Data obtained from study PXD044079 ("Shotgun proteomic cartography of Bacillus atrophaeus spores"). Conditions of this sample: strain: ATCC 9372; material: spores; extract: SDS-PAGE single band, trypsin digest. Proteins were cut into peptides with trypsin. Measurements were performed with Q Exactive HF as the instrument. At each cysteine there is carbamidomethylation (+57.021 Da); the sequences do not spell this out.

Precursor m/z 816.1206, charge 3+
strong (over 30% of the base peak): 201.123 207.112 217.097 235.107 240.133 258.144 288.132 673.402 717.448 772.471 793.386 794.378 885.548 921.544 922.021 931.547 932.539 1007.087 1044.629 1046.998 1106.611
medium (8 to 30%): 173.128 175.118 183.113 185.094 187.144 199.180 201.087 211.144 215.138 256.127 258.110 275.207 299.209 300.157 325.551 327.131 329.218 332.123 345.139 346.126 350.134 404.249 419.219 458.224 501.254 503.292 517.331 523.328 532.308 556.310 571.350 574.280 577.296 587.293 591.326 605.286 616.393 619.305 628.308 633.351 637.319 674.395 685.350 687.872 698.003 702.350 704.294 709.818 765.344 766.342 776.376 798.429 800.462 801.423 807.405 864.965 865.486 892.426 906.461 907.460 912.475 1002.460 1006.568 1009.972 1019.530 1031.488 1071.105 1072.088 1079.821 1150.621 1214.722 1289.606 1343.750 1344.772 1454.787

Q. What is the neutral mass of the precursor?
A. Take the m/z, subtract 1.00728, multiply what remains by 3, and you get 2445.340 Da.

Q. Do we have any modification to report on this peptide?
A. No, none.

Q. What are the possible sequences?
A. FSAEGIIEKQEGLIDVTVLEKK
ID confidence: very high

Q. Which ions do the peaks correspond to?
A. 931.547 [y8] | 1044.629 [y9] | 207.112 [a2] | 921.544 [y16++] | 217.097 [b2-H2O] | 717.448 [y6] | 288.132 [b3-H2O] | 235.107 [b2] | 1106.611 [y20++] | 1006.568 [y18++] | 616.393 [y5] | 275.207 [y2] | 1214.722 [y11] | 605.286 [b6] | 807.405 [b15-NH3++] | 907.460 [b17-NH3++] | 1150.621 [b21++] | 1071.105 [y19++] | 800.462 [y14++] | 577.296 [a6] | 517.331 [y4] | 258.110 [int(AEG)] | 404.249 [y3] | 1454.787 [y13-NH3] | 345.139 [int(SAEG)] | 587.293 [b6-H2O]

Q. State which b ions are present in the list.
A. b2, b6 and b21.

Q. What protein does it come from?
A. Monooxygenase (BATR1942_01160, A0ABN3Z619), residues 22 to 43.